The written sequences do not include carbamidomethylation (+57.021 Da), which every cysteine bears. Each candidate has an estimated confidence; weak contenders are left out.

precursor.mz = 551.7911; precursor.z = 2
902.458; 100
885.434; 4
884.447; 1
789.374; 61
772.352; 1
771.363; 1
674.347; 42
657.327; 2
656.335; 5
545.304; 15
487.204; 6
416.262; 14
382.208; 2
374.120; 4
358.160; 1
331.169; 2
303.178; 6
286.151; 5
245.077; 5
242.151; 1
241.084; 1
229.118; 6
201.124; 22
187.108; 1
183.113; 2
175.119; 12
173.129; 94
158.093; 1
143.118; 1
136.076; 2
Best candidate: SILDEELQR
Probability: 0.99
PTMs: none
Monoisotopic mass: 1101.5666 Da
Precursor error: +0.9 ppm
Matched intensity: 98%
Backbone bonds with an ion: 7 of 8
Taxon: Mus musculus
Residues whose order the peaks leave open: S1-I2
Fragment matches:
ion	m/z
y1-NH3	158.093
a2	173.129
y1	175.119
b2-H2O	183.113
b2	201.124
int LD	229.118
int LQ	242.151
int DE	245.077
y2-NH3	286.151
y2	303.178
int LDE	358.160
int DEE	374.120
y3	416.262
int LDEE	487.204
y4	545.304
y5-H2O	656.335
y5-NH3	657.327
y5	674.347
y6-H2O	771.363
y6-NH3	772.352
y6	789.374
y7-H2O	884.447
y7-NH3	885.434
y7	902.458

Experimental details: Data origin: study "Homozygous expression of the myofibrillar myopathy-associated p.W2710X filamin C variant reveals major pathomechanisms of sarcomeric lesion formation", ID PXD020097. Origin (species): Mus musculus. Sample conditions: material: soleus muscle fiber sarcoplasm, laser-microdissected; extract: tryptic digest. Peptides were produced with trypsin as the protease. Mass spectrometer: Q Exactive.